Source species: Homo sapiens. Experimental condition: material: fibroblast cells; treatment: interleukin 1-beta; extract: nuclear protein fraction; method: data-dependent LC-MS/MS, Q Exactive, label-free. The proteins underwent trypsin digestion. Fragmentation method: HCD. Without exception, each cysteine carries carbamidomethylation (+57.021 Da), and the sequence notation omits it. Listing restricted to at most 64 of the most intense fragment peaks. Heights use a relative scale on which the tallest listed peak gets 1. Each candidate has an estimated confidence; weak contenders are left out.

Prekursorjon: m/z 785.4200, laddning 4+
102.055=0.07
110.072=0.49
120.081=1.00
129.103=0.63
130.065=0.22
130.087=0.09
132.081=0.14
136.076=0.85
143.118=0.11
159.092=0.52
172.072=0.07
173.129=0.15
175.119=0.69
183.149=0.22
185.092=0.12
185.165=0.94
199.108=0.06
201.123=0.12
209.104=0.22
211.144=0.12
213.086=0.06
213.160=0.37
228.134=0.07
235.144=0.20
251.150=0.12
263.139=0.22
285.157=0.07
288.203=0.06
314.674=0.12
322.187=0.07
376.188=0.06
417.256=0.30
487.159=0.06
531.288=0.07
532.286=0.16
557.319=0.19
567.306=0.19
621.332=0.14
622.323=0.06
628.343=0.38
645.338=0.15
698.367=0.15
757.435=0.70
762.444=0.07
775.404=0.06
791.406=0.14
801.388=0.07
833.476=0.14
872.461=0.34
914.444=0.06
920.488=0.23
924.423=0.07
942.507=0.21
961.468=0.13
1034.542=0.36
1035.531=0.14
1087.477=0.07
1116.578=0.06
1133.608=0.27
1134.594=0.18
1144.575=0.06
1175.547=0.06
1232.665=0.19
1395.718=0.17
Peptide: LVEGILHAPDAGWGNLVYVVNYPKDNKR at M+1 [0.85]; other [0.15]
Calculated monoisotopic mass: 3136.6458 Da | From protein: TAR DNA-binding protein 43 (TARDBP, Q13148) | Neutral mass: 3137.651 Da (M+1 peak) | Residues whose order the peaks leave open: L1-V2, E3-H7, P9-V17, P23-K24, N26-K27
Peak identities: 175.12 y1, 417.26 y3, 532.29 y4, 757.44 y6, 920.49 y7, 1034.54 y8, 1133.61 y9, 567.31 y9^2, 1232.67 y10, 1395.72 y11, 698.37 y11^2, 213.16 b2, 762.44 b7, 833.48 b8, 1116.58 y9-NH3, 1144.58 y20-NH3^2, 185.17 a2, 172.07 internal-GN, 185.09 internal-PD-CO, 209.10 internal-HA, 213.09 internal-PD, 228.13 internal-NL, 235.14 internal-VY-CO, 251.15 internal-LH, 263.14 internal-VY, 285.16 internal-GNL, 322.19 internal-LHA, 102.06 Imm-E, 110.07 Imm-H, 136.08 Imm-Y, 159.09 Imm-W